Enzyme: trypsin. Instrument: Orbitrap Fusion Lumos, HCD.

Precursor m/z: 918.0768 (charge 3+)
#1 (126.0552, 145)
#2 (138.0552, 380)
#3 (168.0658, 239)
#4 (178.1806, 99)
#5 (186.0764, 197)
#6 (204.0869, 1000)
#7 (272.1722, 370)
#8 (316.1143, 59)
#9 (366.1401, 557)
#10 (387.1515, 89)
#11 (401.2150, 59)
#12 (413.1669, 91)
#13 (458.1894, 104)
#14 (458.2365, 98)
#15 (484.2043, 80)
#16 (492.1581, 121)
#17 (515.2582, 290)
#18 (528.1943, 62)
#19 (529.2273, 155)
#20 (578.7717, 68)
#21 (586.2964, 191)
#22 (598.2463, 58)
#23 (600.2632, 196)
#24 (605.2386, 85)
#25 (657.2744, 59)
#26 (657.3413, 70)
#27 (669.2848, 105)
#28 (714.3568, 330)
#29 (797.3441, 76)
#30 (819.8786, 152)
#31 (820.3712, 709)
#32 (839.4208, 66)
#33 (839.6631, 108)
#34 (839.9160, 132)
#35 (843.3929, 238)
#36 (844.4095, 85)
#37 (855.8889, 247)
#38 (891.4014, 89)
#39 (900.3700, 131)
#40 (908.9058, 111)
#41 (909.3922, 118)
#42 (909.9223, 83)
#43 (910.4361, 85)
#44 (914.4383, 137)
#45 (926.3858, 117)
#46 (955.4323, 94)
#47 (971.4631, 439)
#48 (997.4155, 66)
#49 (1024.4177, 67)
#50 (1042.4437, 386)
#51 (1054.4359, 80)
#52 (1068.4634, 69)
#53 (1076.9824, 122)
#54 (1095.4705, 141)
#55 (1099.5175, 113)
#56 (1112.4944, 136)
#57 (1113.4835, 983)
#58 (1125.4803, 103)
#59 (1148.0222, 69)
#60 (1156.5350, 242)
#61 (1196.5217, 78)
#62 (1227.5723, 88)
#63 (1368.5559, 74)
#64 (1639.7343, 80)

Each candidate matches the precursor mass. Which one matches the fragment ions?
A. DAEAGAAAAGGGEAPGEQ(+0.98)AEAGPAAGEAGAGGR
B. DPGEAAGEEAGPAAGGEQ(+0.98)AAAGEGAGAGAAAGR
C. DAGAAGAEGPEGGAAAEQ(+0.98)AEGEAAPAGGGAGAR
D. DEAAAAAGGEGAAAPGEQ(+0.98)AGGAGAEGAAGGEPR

D. Matches (b and y ions) = 4 for A, 1 for B, 2 for C and 29 for D.

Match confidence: probable
Peaks accounted for: 272.1722 y2 | 316.1143 b3 | 387.1515 b4 | 401.2150 y3 | 413.1669 int. PGEQ(+0.98) | 458.1894 b5 | 458.2365 y4 | 484.2043 int. PGEQ(+0.98)A | 515.2582 y5 | 529.2273 b6 | 578.7717 y14^2 | 586.2964 y6 | 600.2632 b7 | 714.3568 y8 | 820.3712 y19^2 | 843.3929 y9 | 855.8889 y20^2 | 891.4014 y21^2 | 900.3700 b11 | 914.4383 y10 | 955.4323 y23^2 | 971.4631 y11 | 1042.4437 b13 | 1068.4634 y26-17^2 | 1076.9824 y26^2 | 1095.4705 b14-18 | 1099.5175 y13 | 1112.4944 y27^2 | 1113.4835 b14 | 1148.0222 y28^2 | 1156.5350 y14 | 1227.5723 y15 | 1639.7343 y19